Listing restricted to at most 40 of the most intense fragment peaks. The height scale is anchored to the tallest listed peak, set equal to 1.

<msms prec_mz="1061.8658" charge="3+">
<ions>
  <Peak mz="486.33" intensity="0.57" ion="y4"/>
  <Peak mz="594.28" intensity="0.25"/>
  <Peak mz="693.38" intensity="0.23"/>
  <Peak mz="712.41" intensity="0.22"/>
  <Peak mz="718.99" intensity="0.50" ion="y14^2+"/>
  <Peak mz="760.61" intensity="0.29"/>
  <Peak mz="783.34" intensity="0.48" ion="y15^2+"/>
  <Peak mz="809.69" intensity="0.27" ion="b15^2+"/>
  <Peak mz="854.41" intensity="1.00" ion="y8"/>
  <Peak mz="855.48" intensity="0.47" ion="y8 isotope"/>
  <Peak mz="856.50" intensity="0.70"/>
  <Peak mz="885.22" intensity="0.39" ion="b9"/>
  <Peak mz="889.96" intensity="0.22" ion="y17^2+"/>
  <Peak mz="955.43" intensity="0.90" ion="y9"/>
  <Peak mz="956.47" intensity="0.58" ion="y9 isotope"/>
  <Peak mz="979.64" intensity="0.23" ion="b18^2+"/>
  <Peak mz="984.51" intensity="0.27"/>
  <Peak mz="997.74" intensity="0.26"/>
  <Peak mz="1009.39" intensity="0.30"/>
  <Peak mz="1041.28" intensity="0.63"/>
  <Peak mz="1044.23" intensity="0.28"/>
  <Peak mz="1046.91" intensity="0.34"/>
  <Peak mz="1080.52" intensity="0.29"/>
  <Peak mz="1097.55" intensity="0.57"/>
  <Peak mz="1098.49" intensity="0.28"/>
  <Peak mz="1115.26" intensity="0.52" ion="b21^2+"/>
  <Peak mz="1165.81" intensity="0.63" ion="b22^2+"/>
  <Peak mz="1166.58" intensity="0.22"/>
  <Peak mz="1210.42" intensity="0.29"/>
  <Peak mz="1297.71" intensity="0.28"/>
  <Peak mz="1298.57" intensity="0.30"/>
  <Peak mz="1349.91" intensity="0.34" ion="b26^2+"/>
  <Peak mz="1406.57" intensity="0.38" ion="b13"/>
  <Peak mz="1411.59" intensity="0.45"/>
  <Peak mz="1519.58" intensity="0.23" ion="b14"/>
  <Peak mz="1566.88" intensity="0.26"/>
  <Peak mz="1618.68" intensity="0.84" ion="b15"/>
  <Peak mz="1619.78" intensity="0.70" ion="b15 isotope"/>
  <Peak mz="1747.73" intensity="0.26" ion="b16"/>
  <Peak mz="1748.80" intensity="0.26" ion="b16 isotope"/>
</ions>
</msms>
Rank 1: AADPDDNSVLNFFLVEPISAITPDGVPVDR [90%]
Modifications: none; Chemical formula: C142H219N35O48; Monoisotopic mass: 3182.5772 Da; Precursor mass error: -0.5 ppm; Share of listed intensity explained: 59%; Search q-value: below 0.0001

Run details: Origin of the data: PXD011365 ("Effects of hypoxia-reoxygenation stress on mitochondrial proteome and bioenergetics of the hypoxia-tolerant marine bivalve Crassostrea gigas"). Source organism: Magallana gigas. Proteolytic enzyme: trypsin. Fragments were measured at unit resolution, so match them within 0.5 m/z.